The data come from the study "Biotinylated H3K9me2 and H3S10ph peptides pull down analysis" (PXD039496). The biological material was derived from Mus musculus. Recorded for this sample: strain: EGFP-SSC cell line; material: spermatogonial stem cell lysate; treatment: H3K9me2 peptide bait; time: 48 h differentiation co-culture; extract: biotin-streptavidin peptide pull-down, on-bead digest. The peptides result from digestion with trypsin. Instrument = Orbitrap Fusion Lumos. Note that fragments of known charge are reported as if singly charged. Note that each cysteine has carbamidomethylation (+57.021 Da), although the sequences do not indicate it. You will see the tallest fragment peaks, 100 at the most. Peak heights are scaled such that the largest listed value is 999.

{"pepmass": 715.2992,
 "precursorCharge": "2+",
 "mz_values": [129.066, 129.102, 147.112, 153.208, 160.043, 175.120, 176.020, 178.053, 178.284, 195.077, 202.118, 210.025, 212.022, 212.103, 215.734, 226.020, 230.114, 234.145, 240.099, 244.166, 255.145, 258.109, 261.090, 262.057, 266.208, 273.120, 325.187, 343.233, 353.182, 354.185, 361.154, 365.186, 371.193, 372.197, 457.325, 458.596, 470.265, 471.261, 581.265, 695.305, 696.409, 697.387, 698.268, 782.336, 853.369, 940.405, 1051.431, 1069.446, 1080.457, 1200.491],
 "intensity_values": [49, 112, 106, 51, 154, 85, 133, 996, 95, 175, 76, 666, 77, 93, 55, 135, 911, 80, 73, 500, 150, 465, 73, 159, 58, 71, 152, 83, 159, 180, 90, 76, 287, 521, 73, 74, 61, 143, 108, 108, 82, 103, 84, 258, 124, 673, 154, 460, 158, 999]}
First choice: TQMESASNSEMSK (near certain)
Formula: C54H92N16O25S2 | Precursor mass error: -1.6 ppm | Share of listed intensity explained: 42% | Bonds covered: 10 of 12 | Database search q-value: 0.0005 | Organism: Mus musculus | Precursor neutral mass: 1428.584 Da | Order not fixed by the main ion series: T1-Q2, S9-E10
Fragment assignments: 1200.491 -> y11+, 230.114 -> b2+, 940.405 -> y9+, 1069.446 -> y10+, 782.336 -> y7+, 1051.431 -> y10-H2O+, 853.369 -> y8+, 129.102 -> y1-H2O+, 581.265 -> y5+, 695.305 -> y6+, 147.112 -> y1+, 212.103 -> b2-H2O+, 361.154 -> b3+, 234.145 -> y2+, 365.186 -> y3+, 202.118 -> a2+, 273.120 -> int(ASN)